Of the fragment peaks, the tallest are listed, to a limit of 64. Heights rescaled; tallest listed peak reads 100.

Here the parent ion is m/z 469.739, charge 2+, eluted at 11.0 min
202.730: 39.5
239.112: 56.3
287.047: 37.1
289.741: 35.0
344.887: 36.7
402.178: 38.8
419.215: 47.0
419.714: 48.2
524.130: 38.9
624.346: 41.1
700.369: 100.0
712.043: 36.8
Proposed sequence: THYYGGIK [very likely]
Explained intensity: 52%
Backbone bonds with an ion: 3 of 7
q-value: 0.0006
Species: Eubacterium maltosivorans
Measured neutral mass: 937.463 Da
Order not shown by the fragments: Y4-K8
Peak assignments: b2 = 239.112, b3 = 402.178, y7^2 = 419.215, y7^2 13C = 419.714, y6 = 700.369

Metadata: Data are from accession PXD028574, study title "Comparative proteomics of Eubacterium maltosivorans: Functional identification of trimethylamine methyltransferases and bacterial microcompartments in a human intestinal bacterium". The sample under study is from Eubacterium maltosivorans. Sample details: material: cells; medium: basal medium with 2.5 g/L peptone and 2.5 g/L yeast extract; treatment: carnitine; dose: 20 mM; time: late exponential phase. Digestion protease: trypsin. Acquisition details: instrument Orbitrap Exploris 480, fragmentation HCD.